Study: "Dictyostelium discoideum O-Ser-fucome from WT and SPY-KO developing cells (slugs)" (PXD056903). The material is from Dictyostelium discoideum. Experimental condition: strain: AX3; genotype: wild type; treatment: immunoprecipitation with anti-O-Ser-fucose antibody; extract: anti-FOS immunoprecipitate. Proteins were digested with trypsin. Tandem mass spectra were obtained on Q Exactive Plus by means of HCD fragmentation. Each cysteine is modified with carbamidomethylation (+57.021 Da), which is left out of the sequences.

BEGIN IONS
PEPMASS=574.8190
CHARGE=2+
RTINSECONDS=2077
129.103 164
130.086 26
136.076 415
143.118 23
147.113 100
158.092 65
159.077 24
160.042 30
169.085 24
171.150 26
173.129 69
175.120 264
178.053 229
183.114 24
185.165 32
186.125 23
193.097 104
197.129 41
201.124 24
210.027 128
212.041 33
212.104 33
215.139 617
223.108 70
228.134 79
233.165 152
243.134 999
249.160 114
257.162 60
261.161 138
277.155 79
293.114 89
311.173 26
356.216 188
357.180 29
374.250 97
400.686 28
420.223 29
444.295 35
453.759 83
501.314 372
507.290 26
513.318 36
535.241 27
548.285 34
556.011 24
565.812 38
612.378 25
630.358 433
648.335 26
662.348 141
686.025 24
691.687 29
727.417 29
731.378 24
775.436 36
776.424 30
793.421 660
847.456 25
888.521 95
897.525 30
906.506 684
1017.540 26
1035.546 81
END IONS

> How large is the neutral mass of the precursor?
By the relation M = (m/z − 1.00728) × 2, M is 1147.623 Da.

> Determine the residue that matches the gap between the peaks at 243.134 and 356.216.
They sit 113.082 apart, and that matches leucine or isoleucine (L/I) (residue mass 113.084).

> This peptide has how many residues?
The peptide is 10 residues long.

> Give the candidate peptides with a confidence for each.
LEIYEGGIVR
Probability correct: 99%
Not ruled out: none

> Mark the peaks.
y1 (175.120); y4 (444.295); y5 (501.314); y6 (630.358); y7 (793.421); y8 (906.506); y8^2 (453.759); y9 (1035.546); b2 (243.134); b3 (356.216); b5 (648.335); y1-NH3 (158.092); y2-NH3 (257.162); y9-H2O (1017.540); a2 (215.139); parent-H2O^2 (565.812); int GGI (228.134); int IY-CO (249.160); int IY (277.155); int YE (293.114); int EGGI (357.180); int EIYE (535.241); imm(Y) (136.076)

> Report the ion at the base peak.
Ion b2 is the peak at m/z 243.134: the first 2 residues (LE), charge 1+.

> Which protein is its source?
Neutral alpha-glucosidase AB (modA, Q94502), residues 93 to 102.

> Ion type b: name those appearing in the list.
b2, b3 and b5.

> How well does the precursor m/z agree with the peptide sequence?
With a calculated m/z of 574.8191, the error comes to -0.2 ppm.